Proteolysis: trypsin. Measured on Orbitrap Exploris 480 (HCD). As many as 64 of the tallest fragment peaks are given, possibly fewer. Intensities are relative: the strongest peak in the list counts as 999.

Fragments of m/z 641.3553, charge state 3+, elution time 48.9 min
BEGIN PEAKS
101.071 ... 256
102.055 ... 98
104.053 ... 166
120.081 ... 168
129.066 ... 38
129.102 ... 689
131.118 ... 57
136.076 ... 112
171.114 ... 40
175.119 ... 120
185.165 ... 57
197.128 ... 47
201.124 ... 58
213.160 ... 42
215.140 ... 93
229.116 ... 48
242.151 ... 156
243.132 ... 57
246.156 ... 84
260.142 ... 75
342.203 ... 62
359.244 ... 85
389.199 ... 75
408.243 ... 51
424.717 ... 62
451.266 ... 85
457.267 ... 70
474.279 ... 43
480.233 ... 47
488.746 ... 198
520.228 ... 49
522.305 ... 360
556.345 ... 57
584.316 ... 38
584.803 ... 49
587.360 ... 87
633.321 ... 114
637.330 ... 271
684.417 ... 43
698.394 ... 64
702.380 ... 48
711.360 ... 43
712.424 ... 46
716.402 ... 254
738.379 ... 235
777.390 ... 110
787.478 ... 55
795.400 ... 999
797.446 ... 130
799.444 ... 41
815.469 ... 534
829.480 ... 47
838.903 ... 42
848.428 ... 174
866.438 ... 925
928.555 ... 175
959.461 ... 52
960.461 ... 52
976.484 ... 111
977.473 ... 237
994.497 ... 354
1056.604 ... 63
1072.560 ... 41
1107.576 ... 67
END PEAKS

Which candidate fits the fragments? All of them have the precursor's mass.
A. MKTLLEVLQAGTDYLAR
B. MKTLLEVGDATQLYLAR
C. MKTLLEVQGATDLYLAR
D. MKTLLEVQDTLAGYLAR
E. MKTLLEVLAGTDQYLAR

The answer is MKTLLEVLQAGTDYLAR, option A.

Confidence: confident
Peak labels: 175.12: y1, 246.16: y2, 359.24: y3, 522.31: y4, 637.33: y5, 738.38: y6, 795.40: y7, 866.44: y8, 994.50: y9, 1107.58: y10, 260.14: b2, 474.28: b4, 587.36: b5, 716.40: b6, 815.47: b7, 408.24: b7 2+, 928.56: b8, 1056.60: b9, 777.39: y7-H2O, 389.20: y7-H2O 2+, 848.43: y8-H2O, 424.72: y8-H2O 2+, 976.48: y9-H2O, 977.47: y9-NH3, 488.75: y9-H2O 2+, 698.39: b6-H2O, 787.48: a7, 129.07: internal-AG, 185.17: internal-VL-CO, 197.13: internal-TL-H2O, 213.16: internal-VL, 215.14: internal-TL, 242.15: internal-LQ, 243.13: internal-LE, 342.20: internal-LEV, 457.27: internal-TLLE, 101.07: immonium Q, 102.06: immonium E, 104.05: immonium M, 136.08: immonium Y